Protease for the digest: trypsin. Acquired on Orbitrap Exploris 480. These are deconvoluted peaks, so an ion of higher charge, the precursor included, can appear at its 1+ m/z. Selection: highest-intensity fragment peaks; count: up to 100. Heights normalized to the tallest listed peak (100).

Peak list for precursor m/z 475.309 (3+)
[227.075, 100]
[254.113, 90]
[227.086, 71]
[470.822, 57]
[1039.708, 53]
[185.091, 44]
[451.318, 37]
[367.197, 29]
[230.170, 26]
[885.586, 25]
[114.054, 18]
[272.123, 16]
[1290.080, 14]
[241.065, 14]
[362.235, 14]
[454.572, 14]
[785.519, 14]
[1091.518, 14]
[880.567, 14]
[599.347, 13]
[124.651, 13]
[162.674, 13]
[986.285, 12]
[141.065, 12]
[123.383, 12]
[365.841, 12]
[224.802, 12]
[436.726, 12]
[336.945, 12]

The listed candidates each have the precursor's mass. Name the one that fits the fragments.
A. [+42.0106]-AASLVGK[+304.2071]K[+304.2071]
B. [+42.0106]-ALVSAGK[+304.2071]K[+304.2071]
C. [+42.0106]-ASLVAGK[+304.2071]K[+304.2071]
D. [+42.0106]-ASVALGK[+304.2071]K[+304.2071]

A - [+42.0106]-AASLVGK[+304.2071]K[+304.2071].

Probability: 99%
Peak annotations: 451.318 -> y1, 470.822 -> y3++, 1039.708 -> y4, 114.054 -> b1, 185.091 -> b2, 272.123 -> b3, 254.113 -> b3-H2O, 367.197 -> b4-H2O